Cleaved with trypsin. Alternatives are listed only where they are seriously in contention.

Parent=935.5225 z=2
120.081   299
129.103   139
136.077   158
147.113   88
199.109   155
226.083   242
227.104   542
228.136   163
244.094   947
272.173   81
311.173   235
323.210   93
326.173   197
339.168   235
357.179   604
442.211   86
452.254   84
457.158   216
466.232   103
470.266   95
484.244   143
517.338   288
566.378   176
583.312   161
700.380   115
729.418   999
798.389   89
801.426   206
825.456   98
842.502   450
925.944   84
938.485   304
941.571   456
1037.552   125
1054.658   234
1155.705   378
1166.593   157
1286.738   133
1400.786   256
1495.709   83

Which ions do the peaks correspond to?
147.113 y(1)+, 517.338 y(5)+, 729.418 y(7)+, 842.502 y(8)+, 941.571 y(9)+, 1054.658 y(10)+, 1155.705 y(11)+, 1286.738 y(12)+, 1400.786 y(13)+, 244.094 b(2)+, 357.179 b(3)+, 470.266 b(4)+, 129.103 y(1)-H2O+, 226.083 b(2)-H2O+, 339.168 b(3)-H2O+, 452.254 b(4)-H2O+, 798.389 b(7)-H2O+, 228.136 int. NI, 326.173 int. LPD, 484.244 int. PDGTI, 583.312 int. PDGTIV

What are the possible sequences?
ENIINMTIVLPDGTIVK
Assignment confidence: confident, 99%

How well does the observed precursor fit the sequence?
The m/z should be 935.5213 in theory, so the error is +1.2 ppm.